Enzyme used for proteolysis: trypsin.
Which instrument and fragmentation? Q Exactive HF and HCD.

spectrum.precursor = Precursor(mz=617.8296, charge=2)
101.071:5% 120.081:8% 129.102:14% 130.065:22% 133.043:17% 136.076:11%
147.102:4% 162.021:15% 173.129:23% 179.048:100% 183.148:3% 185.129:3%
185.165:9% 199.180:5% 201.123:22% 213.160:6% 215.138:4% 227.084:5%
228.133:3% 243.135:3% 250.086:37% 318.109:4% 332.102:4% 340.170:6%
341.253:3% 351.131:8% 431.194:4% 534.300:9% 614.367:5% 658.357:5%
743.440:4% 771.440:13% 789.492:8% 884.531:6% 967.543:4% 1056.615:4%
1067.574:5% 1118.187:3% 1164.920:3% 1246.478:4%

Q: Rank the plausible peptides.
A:
1. KVIGMELITAC[Carbamidomethyl]: very strong, 99%

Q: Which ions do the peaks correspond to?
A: Imm-C(cam) at 133.04; y_1 at 179.05; internal-VI-CO at 185.17; internal-VI at 213.16; internal-IT at 215.14; internal-EL at 243.14; y_2 at 250.09; internal-GME at 318.11; b_3 at 341.25; y_3 at 351.13; internal-IGME at 431.19; b_6 at 658.36; b_7 at 771.44; b_8 at 884.53; b_10 at 1056.62